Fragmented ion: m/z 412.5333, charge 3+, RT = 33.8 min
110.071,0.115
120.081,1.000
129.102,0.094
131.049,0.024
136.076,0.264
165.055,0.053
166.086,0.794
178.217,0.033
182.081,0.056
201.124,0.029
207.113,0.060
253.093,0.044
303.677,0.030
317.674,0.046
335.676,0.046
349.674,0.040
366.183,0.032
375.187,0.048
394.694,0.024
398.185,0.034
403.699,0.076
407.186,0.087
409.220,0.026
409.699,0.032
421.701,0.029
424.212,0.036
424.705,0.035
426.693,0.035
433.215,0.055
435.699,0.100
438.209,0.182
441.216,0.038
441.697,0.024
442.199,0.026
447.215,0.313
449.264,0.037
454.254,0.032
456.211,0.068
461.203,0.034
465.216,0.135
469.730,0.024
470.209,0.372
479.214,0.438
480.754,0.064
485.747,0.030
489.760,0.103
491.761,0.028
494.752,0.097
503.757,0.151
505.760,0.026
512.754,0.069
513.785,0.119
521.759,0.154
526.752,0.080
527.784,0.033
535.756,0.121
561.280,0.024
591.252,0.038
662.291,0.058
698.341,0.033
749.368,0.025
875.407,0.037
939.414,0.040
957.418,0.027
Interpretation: RKM(+15.99)EHDGSLF
Est. probability: 99%
Modified residues: oxidation on M3; Elemental formula: C52H82N16O17S; Matched intensity: 53%; Protein: Hypoxia-inducible factor 1-alpha (HIF1A, Q16665); Protein's organism: Homo sapiens; Observed mass: 1234.578 Da; Residues whose order the peaks leave open: R1-E4
Interpreted peaks: Imm-H = 110.071; Imm-F = 120.081; y1 = 166.086; SL internal = 201.124; HD internal = 253.093; b5(2+) = 349.674; b6-H2O(2+) = 398.185; b6(2+) = 407.186; b7-H2O(2+) = 426.693; b7(2+) = 435.699; b8-H2O(2+) = 470.209; b8(2+) = 479.214; b9-H2O(2+) = 526.752; b9(2+) = 535.756; b4 = 561.280; b5 = 698.341; b6-CH4SO = 749.368; b8-H2O = 939.414; b8 = 957.418

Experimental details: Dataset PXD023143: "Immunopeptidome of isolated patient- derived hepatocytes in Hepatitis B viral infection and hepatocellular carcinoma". The biological material was derived from Homo sapiens. The experiment did not involve protease digestion of the sample. The mass spectrometer used was Orbitrap Fusion Lumos, with HCD as the fragmentation method.